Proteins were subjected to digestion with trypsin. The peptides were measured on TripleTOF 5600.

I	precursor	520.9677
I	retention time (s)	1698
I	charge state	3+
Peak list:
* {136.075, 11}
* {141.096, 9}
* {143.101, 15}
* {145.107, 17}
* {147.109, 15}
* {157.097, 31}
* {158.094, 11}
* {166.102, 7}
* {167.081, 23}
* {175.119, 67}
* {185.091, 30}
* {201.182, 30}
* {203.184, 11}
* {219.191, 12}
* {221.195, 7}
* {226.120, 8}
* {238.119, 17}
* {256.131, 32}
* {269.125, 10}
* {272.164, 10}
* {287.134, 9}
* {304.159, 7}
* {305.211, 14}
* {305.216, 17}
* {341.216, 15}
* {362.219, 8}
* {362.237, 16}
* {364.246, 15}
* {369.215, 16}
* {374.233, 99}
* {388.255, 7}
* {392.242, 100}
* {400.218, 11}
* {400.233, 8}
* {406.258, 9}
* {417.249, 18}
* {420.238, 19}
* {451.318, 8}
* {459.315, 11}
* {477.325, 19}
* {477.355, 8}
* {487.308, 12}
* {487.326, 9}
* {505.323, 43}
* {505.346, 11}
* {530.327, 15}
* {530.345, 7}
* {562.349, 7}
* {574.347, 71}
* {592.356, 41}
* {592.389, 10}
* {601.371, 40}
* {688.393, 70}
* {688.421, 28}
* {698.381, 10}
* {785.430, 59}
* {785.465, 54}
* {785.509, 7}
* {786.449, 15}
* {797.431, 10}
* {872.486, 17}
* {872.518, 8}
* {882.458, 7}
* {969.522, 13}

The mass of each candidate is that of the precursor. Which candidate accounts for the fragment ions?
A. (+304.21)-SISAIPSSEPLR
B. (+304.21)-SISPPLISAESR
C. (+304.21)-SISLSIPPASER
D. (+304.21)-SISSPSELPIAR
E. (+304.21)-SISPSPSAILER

Option E: (+304.21)-SISPSPSAILER. Matched b and y ions per candidate: 6 for A, 6 for B, 6 for C, 6 for D and 12 for E.

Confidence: very high
Annotation: 157.097 internal-SP-CO | 158.094 y1-NH3 | 167.081 internal-SP-H2O | 175.119 y1 | 185.091 internal-SP | 287.134 y2-NH3 | 304.159 y2 | 305.211 cleaved tag | 364.246 a1 | 392.242 b1 | 400.218 y3-NH3 | 417.249 y3 | 477.325 a2 | 487.326 b2-H2O | 505.323 b2 | 530.327 y4 | 574.347 b3-H2O | 592.356 b3 | 601.371 y5 | 688.393 y6 | 785.465 y7 | 872.486 y8 | 969.522 y9